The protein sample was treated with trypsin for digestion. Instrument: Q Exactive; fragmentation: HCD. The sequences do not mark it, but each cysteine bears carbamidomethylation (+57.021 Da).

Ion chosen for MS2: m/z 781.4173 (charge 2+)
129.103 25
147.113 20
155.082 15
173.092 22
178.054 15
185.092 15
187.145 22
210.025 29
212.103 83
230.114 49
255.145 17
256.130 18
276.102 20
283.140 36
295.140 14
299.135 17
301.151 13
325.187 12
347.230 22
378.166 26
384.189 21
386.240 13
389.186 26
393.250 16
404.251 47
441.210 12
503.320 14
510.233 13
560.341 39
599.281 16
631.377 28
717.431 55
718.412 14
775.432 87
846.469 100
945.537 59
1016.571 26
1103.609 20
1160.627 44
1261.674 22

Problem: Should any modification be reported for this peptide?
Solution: No reportable modification.

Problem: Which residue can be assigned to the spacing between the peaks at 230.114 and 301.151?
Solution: They sit 71.037 apart, and that matches alanine (A) (residue mass 71.037).

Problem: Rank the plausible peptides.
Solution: GATATGSAVAGSAGVGSLK (almost certain)

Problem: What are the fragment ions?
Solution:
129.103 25 y1-H2O
147.113 20 y1
155.082 15 internal AT-H2O
173.092 22 internal AT
178.054 15 unknown
185.092 15 unknown
187.145 22 unknown
210.025 29 unknown
212.103 83 b3-H2O
230.114 49 b3
255.145 17 unknown
256.130 18 unknown
276.102 20 unknown
283.140 36 b4-H2O
295.140 14 unknown
299.135 17 unknown
301.151 13 b4
325.187 12 unknown
347.230 22 y3
378.166 26 unknown
384.189 21 b5-H2O
386.240 13 y4-H2O
389.186 26 unknown
393.250 16 unknown
404.251 47 y4
441.210 12 b6-H2O
503.320 14 y5
510.233 13 unknown
560.341 39 y6
599.281 16 b8-H2O
631.377 28 y7
717.431 55 unknown
718.412 14 y8
775.432 87 y9
846.469 100 y10
945.537 59 y11
1016.571 26 y12
1103.609 20 y13
1160.627 44 y14
1261.674 22 y15

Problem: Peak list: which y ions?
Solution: y1, y3, y4, y5, y6, y7, y8, y9, y10, y11, y12, y13, y14 and y15.

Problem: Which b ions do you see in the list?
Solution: b3 and b4.